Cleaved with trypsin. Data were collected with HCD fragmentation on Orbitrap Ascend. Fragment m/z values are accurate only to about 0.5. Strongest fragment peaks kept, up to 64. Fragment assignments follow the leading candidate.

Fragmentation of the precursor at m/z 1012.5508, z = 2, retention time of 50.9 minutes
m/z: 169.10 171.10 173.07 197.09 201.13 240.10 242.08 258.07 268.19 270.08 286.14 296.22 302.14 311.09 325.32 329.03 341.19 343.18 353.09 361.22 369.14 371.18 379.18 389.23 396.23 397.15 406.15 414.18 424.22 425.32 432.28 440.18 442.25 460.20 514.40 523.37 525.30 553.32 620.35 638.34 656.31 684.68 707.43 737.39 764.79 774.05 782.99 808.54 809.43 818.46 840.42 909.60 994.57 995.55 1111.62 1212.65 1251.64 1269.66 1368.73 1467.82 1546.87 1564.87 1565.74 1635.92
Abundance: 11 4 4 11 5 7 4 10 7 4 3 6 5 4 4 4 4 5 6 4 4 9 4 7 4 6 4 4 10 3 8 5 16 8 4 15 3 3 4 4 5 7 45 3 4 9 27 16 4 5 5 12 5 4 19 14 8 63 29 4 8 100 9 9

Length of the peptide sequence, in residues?
The peptide is 21 residues long.

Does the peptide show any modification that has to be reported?
Affirmative: a heavy SILAC label on K21.

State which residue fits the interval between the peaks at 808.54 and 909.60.
The peaks are 101.06 apart, matching threonine (T) with residue mass 101.05.

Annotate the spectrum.
171.10 b2-H2O, 258.07 b3-H2O, 268.19 y2, 361.22 a4, 371.18 b4-H2O, 389.23 b4, 432.28 a5, 442.25 b5-H2O, 460.20 b5, 523.37 y5, 638.34 b7-H2O, 656.31 b7, 707.43 y7, 737.39 b8-H2O, 774.05 y16-H2O 2+, 782.99 y16 2+, 808.54 y8, 809.43 y8 13C, 818.46 y17 2+, 909.60 y9, 1111.62 y11, 1212.65 y12, 1251.64 y13-H2O, 1269.66 y13, 1368.73 y14, 1467.82 y15, 1546.87 y16-H2O, 1564.87 y16, 1565.74 y16 13C, 1635.92 y17

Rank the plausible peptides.
TSSLAPVVGTTTTTPSPSAIK[Label:13C(6)15N(2)], 0.99